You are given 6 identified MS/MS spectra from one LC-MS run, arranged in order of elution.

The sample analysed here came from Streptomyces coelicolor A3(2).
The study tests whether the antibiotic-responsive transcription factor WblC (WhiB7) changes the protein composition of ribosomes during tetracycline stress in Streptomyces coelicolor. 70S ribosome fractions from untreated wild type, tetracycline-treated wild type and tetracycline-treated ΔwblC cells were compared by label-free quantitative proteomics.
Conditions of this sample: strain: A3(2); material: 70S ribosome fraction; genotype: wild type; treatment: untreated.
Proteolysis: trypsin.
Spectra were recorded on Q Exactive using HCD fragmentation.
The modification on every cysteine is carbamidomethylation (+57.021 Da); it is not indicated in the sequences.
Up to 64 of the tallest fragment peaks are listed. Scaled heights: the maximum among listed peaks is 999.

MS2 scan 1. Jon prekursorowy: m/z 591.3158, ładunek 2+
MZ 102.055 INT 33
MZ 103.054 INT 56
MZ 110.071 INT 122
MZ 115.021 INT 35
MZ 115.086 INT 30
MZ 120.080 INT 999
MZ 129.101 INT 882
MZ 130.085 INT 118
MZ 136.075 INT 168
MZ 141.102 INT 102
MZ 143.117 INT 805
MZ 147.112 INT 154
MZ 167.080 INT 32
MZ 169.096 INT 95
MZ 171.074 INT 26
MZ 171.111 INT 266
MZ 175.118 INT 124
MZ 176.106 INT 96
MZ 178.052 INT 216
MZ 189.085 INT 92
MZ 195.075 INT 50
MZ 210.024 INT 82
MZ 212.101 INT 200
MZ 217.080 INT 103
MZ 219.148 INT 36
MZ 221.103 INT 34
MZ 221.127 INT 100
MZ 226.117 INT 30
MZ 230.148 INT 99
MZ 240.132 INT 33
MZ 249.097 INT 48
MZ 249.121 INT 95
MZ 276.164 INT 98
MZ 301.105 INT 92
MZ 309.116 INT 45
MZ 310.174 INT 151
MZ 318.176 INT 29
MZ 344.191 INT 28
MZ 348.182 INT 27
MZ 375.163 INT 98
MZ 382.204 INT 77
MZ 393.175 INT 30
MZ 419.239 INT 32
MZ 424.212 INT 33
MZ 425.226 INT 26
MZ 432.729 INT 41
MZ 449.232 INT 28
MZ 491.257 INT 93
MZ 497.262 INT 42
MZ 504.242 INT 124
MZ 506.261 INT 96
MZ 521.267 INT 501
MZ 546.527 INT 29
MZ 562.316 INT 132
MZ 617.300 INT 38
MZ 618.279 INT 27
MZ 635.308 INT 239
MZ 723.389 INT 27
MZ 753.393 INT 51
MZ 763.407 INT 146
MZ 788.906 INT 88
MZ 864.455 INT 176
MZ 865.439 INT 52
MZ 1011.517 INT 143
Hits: {"AVFTKNPNYK": "99%"}
Protein match: Lipoprotein oligopeptide binding protein (SCO1655, Q9RJ53)
Order taken from the database: A1-V2
What each peak is:
mz,ion
120.080,immonium F
129.101,y1-H2O
130.085,y1-NH3
136.075,immonium Y
143.117,a2
147.112,y1
171.111,b2
212.101,int. NP
221.127,int. FT-CO
230.148,int. TK
249.121,int. FT
310.174,y2
318.176,b3
344.191,int. TKN
375.163,int. PNY
382.204,y6 2+
424.212,y3
432.729,y7 2+
491.257,int. FTKN
497.262,y8-H2O 2+
504.242,y4-NH3
506.261,y8 2+
521.267,y4
618.279,y5-NH3
635.308,y5
763.407,y6
864.455,y7
1011.517,y8

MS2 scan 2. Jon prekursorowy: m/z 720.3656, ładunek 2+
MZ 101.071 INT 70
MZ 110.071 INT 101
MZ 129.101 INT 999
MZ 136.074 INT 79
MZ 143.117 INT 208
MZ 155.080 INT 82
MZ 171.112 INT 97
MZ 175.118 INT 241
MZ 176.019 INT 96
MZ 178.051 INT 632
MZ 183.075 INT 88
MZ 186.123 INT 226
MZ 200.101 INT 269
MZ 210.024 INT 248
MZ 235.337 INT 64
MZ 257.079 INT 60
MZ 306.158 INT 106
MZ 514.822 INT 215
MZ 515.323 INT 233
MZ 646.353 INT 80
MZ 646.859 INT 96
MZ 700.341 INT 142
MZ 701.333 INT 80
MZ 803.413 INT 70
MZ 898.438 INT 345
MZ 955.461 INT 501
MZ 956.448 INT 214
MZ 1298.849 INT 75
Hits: {"GLEGKGPTPPAEMR": "90%"}
Protein match: tRNA/rRNA methyltransferase (SCO4236, Q9L0Q5)
Order taken from the database: G1-L2, E3-K5, P7-T8, P9-E12
What each peak is:
mz,ion
143.117,a2
171.112,b2
175.118,y1
306.158,y2
700.341,y6
898.438,y8
955.461,y9

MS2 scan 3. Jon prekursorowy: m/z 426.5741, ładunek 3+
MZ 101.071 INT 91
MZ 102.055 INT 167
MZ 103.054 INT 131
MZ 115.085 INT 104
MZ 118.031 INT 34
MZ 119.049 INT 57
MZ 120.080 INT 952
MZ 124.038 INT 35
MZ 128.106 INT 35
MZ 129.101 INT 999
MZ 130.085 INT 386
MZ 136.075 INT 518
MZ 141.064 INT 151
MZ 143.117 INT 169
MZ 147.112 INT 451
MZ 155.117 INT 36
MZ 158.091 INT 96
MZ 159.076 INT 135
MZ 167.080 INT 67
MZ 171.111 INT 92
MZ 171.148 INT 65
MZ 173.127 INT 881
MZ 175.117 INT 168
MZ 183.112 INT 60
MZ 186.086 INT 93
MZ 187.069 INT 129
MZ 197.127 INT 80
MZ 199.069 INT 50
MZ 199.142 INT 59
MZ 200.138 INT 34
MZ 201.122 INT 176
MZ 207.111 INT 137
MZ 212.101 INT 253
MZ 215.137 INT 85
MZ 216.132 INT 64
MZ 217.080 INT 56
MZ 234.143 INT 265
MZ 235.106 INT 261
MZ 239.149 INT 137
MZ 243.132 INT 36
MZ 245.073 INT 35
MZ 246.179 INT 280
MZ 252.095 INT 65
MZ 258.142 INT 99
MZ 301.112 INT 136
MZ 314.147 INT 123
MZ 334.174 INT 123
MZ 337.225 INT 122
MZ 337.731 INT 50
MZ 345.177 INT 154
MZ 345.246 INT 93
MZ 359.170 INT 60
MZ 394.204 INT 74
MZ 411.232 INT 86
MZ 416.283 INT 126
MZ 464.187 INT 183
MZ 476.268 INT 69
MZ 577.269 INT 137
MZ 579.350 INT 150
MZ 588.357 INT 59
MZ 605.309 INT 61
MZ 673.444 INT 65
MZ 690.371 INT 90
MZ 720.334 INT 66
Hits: {"VRFKGIICER": "90%"}
Protein match: DNA-directed RNA polymerase subunit beta' (rpoC, Q8CJT1)
Order taken from the database: V1-G5, C8-E9
What each peak is:
mz,ion
102.055,immonium E
120.080,b2-NH3 2+
158.091,y1-NH3
175.117,y1
239.149,b2-NH3
464.187,y3
577.269,y4
588.357,b5

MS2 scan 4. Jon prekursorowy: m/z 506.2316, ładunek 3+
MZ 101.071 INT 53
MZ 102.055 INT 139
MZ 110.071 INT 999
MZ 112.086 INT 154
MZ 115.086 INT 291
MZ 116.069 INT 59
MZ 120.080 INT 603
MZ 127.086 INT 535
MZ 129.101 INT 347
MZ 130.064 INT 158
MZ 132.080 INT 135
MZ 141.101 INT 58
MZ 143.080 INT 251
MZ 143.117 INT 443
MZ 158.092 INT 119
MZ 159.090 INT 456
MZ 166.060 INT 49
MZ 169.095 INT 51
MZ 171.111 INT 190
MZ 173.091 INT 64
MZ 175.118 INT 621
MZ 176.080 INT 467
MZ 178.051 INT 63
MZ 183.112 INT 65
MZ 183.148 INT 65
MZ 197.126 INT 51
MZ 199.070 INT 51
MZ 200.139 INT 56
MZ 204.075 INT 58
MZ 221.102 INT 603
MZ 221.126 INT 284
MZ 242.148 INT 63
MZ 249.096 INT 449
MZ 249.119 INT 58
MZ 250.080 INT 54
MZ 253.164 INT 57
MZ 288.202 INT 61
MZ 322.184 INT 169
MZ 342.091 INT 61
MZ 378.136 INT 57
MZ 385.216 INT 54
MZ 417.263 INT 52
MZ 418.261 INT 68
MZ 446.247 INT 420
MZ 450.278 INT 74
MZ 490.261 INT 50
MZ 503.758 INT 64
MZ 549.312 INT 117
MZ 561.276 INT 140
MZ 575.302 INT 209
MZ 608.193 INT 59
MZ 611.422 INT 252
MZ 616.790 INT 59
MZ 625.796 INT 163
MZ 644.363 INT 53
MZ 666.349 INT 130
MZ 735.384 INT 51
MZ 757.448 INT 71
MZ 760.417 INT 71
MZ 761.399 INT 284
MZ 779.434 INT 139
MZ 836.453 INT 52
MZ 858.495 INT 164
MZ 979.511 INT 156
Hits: {"EHEDDLWNRFR": "99%"}
Protein match: DUF349 domain-containing protein (SCO1511, Q8CK26)
Order taken from the database: E1-H2, L6-R9
What each peak is:
mz,ion
102.055,a1
110.071,immonium H
112.086,immonium R-NH3
120.080,immonium F
158.092,y1-NH3
159.090,immonium W
175.118,y1
249.096,b2-H2O
322.184,y2
378.136,b3-H2O
446.247,y6 2+
503.758,y7 2+
561.276,y8 2+
575.302,y4-NH3
608.193,b5-H2O
616.790,y9-H2O 2+
625.796,y9 2+

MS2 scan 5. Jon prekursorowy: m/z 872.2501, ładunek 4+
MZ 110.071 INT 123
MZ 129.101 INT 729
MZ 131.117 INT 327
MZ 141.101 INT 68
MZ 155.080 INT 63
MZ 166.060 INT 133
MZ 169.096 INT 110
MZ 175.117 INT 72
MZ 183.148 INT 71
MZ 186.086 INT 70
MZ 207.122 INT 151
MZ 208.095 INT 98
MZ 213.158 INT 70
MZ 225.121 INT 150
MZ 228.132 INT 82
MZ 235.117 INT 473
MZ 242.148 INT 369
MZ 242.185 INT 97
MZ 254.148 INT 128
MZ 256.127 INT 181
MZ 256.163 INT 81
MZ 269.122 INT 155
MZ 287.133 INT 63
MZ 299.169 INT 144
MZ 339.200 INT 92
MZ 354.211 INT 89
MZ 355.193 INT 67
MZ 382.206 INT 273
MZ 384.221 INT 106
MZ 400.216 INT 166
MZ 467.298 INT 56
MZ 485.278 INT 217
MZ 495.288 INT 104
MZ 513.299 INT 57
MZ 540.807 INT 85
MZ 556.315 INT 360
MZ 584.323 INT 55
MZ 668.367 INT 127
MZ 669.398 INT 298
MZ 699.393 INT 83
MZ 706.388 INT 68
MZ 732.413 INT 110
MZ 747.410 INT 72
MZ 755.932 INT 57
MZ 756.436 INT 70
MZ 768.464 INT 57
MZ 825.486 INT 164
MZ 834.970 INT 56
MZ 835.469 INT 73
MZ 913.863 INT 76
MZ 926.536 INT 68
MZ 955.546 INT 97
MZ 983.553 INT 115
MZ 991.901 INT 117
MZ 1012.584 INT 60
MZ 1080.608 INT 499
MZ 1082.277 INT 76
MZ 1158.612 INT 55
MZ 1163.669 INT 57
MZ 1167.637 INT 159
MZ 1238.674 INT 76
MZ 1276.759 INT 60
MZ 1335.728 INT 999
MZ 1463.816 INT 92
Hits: {"IQGTIPHPIQGEKAAGVVLLKPASPGTGVIAGGPVR": "99%"}
Protein match: Small ribosomal subunit protein uS5 (rpsE, P46790)
Order taken from the database: I1-Q2, P6-H7, P8-L19, G32-V35
What each peak is:
mz,ion
110.071,immonium H
141.101,int. PA-CO
155.080,int. PG
169.096,int. PA
175.117,y1
186.086,int. QG
207.122,int. PH-CO
213.158,int. VL
225.121,b2-NH3
228.132,int. AGV
235.117,int. PH
242.148,b2
242.185,int. LK
254.148,int. GPV
256.127,int. PAS
256.163,int. GVV
269.122,int. QGT-H2O
287.133,int. QGT
299.169,b3
339.200,int. PIQ
354.211,y3-NH3
382.206,b4-H2O
384.221,int. KPAS
400.216,b4
485.278,y5
495.288,b5-H2O
513.299,b5
540.807,y12 2+
556.315,y6
584.323,y13 2+
668.367,y15 2+
669.398,y7
732.413,y16 2+
747.410,b7
768.464,y8
825.486,y9
913.863,y29 3+
926.536,y10
955.546,b19 2+
983.553,y11
991.901,y31 3+
1080.608,y12
1082.277,y34 3+
1163.669,y25-H2O 2+
1167.637,y13
1238.674,y14
1335.728,y15
1463.816,y16

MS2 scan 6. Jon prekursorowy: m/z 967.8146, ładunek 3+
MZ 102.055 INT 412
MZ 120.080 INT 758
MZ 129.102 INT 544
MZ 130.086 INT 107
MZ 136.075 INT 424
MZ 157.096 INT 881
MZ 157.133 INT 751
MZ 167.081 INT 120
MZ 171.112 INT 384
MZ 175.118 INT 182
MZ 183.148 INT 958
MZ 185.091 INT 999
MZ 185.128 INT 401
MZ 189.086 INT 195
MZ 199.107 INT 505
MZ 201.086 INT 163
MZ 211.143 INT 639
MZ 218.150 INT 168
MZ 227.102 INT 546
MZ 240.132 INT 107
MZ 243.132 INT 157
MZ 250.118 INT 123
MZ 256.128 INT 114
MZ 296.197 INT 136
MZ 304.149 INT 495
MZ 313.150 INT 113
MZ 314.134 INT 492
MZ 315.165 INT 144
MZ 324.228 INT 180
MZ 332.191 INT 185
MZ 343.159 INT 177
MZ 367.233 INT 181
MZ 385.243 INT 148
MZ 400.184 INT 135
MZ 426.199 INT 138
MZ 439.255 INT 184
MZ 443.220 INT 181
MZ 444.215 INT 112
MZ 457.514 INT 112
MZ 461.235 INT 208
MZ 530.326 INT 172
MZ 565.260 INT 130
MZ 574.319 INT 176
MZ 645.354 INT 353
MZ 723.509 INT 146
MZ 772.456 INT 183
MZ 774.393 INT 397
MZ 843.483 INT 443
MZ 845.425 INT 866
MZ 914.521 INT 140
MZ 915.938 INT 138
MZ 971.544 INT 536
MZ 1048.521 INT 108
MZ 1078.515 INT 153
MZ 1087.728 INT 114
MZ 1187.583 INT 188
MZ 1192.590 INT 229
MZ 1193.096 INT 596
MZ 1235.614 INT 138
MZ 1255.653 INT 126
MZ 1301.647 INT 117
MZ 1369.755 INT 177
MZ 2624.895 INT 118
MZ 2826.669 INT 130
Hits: {"SPEPILSYDKCTPLLDNLAEAIENAK": "90%"}
Protein match: Secreted protein (SCO2780, Q9L074)
Order taken from the database: S1-P2, P4-L15, D16-L18, A25-K26
What each peak is:
mz,ion
102.055,immonium E
129.102,y1-H2O
130.086,y1-NH3
136.075,immonium Y
157.096,a2
167.081,b2-H2O
185.091,b2
218.150,y2
314.134,b3
315.165,y3-NH3
324.228,int. PIL
332.191,y3
343.159,int. LDN
439.255,int. PLLD
443.220,y4-H2O
461.235,y4
574.319,y5
645.354,y6
774.393,y7
845.425,y8
1187.583,y11